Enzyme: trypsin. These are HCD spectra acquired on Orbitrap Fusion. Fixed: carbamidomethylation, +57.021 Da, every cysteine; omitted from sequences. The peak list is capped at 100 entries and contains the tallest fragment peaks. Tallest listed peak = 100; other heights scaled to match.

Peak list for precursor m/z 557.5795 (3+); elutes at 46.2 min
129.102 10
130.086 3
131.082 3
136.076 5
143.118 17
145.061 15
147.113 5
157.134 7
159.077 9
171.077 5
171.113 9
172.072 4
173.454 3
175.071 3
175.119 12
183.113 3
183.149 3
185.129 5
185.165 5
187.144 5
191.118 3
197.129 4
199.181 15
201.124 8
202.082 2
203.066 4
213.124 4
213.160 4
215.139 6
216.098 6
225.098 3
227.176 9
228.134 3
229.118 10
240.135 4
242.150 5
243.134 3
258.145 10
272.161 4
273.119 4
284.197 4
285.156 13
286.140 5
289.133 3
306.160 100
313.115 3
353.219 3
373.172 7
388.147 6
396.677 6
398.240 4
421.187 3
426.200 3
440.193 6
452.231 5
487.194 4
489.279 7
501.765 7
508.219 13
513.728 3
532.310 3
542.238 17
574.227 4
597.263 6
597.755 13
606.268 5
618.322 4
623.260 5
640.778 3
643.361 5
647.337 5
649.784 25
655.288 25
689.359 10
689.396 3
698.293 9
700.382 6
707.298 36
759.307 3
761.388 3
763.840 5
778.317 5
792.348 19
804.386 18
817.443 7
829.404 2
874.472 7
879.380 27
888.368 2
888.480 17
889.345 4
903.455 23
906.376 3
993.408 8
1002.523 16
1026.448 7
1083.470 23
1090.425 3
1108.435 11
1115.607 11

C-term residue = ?
R (arginine).

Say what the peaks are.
{"y1": 175.119, "y2": 306.160, "y3": 421.187, "y4": 508.219, "y5": 655.288, "y6^2": 396.677, "y7^2": 440.193, "y8": 1026.448, "y8^2": 513.728, "y9": 1083.470, "y9^2": 542.238, "y10^2": 606.268, "y11^2": 649.784, "y12^2": 707.298, "y13^2": 763.840, "b2": 145.061, "b3": 258.145, "b4": 373.172, "b8": 792.348, "b9": 879.380, "y2-NH3": 289.133, "y10-H2O^2": 597.263, "y10-NH3^2": 597.755, "y11-H2O^2": 640.778, "y12-H2O^2": 698.293, "b3-H2O": 240.135, "internal-GL-CO": 143.118, "internal-GL": 171.113, "internal-DS-CO": 175.071, "internal-LD-CO": 201.124, "internal-DS": 203.066, "internal-SQ": 216.098, "internal-SH": 225.098, "internal-LD": 229.118, "internal-SQG": 273.119, "internal-GLD": 286.140, "internal-DSQG": 388.147, "internal-HFSD": 487.194}

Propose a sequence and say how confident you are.
SGLDSQGFSHFSDMR, high, 99%
Likely interfering peptide: TGLNGIIVVDAEGKER [z=3] - b2 159.077, b3 272.161, y4 489.279, y5 618.322, y6 689.359, y7 804.386, y8 903.455, y9 1002.523, y10 1115.607